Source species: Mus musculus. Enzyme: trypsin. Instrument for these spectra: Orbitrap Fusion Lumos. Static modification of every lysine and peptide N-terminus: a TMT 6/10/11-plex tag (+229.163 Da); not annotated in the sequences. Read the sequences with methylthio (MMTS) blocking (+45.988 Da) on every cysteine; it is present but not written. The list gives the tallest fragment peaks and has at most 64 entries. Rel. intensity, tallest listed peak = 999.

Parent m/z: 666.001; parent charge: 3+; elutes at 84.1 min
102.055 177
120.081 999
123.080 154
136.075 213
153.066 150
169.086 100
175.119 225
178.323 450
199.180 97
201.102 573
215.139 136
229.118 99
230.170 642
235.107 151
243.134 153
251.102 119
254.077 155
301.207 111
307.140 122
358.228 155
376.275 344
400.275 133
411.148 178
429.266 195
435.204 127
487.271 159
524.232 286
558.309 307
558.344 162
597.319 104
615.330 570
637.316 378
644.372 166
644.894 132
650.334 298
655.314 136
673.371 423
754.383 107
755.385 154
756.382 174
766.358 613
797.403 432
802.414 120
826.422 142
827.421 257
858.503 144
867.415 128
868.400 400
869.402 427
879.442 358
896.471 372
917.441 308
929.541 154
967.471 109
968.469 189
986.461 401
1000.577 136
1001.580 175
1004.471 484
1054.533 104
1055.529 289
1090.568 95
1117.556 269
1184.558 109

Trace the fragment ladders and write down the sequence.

Precursor: m/z 666.001; charge: 3+; neutral mass: 1994.981 Da.

y series | from C-terminus | start H2O + H+ (19.018):
y1 175.119: +156.101 = R
y3 411.148: +236.029 = tentatively C(+45.99) + S, order unknown
y4 524.232: +113.084 = L/I
y5 637.316: +113.084 = L/I
y6 766.358: +129.042 = E
y7 879.442: +113.084 = L/I
Between the last y ion and the whole peptide (MH+): 1116.55 = unidentified residues

The b series is read from the N-terminus and starts from a proton (1.007):
b2 400.275: +399.268 = tentatively A + V, or G + L/I, after taking off the terminal +229.16, order unknown
b4 558.344: +158.069 = tentatively A + S, or G + T, order unknown
b5 673.371: +115.027 = D
b6 802.414: +129.043 = E
b7 917.441: +115.027 = D
b8 1004.471: +87.030 = S
b9 1117.556: +113.085 = L/I

These steps get as far as (399.268 Da)(158.069 Da)DEDSLLELL(236.029 Da)R, leaving the gaps open. L = Leu or Ile.

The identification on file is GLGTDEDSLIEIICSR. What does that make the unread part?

- [TMT6plex]-GL: calculated 399.268, observed 399.268
- GT: calculated 158.069, observed 158.069
- C[Methylthio]S: calculated 236.029, observed 236.029
Whole peptide: calculated 1994.986 Da, measured 1994.981.

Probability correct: 0.99
Marked peaks: imm E at 102.055, y1 at 175.119, cleaved tag at 230.170, b2 at 400.275, y3 at 411.148, y4 at 524.232, b4 at 558.344, y5 at 637.316, b5 at 673.371, y6 at 766.358, b6 at 802.414, y7 at 879.442, b7 at 917.441, b8-H2O at 986.461, b8 at 1004.471, b9 at 1117.556
Probably mixed in: QEYFVVAATLQDIIR/3 at m/z 665.71, with b2 at 487.271, y5 at 644.372, b3 at 650.334, b4 at 797.403, y7 at 858.503, b5 at 896.471, y8 at 929.541, y9 at 1000.577